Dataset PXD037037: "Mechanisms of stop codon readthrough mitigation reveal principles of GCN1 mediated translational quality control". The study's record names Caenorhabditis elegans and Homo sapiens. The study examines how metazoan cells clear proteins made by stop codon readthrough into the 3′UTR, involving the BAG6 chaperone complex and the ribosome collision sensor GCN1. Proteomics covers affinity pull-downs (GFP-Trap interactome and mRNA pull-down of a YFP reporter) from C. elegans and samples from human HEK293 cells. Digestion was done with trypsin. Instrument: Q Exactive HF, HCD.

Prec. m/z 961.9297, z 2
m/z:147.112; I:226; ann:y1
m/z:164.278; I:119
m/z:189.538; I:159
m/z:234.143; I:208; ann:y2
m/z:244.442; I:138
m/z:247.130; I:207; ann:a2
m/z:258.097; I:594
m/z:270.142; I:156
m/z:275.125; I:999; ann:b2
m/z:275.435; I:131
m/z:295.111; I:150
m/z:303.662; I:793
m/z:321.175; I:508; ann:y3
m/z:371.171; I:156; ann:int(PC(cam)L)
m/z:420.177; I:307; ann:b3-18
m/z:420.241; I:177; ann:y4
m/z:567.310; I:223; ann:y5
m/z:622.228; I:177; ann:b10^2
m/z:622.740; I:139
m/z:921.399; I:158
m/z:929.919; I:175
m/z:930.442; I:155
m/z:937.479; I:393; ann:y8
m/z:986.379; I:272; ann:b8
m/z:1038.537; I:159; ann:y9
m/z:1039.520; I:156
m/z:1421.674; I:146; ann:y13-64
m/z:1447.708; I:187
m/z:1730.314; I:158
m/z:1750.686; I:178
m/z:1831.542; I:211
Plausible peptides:
* HHYM(ox)DGQTPC(cam)LFVSSK (prob. 99%)
Formula: C83H123N23O26S2
Precursor mass error: -0.1 ppm
Bond coverage: 9 of 15
Source protein: Mitochondrial Rho GTPase 2 (RHOT2, Q8IXI1)
Residues: 510-525
Taxon: Homo sapiens
Neutral mass: 1921.845 Da
Order not fixed by the main ion series: Y3-Q7, P9-C10